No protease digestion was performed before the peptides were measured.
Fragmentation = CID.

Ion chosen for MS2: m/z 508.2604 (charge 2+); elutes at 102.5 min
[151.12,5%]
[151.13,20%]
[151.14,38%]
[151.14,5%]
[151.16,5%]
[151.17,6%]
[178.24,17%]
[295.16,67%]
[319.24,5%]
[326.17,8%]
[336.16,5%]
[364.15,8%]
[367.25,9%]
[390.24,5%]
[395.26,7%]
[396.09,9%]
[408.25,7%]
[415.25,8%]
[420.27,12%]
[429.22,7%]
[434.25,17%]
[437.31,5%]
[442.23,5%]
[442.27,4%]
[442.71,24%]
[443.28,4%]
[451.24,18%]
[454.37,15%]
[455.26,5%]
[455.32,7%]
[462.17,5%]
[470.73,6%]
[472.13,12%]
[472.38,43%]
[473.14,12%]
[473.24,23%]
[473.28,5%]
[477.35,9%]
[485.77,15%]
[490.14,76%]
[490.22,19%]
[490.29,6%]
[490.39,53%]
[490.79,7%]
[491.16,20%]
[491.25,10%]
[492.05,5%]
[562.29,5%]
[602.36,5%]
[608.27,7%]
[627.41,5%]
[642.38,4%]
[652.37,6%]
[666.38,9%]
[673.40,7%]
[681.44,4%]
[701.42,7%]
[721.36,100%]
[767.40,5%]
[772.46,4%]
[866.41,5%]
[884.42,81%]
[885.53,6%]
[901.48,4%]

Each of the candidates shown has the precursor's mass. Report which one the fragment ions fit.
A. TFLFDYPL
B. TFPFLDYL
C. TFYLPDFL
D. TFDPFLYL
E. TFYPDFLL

The answer is TFDPFLYL, option D.

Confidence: near certain, 98%
Assignments: 721.36 [b6], 884.42 [b7], 295.16 [y2], 473.24 [int(DPFL)], 364.15 [b3], 608.27 [b5], 408.25 [y3], 652.37 [y5], 390.24 [y3-H2O], 767.40 [y6], 336.16 [a3], 866.41 [b7-H2O]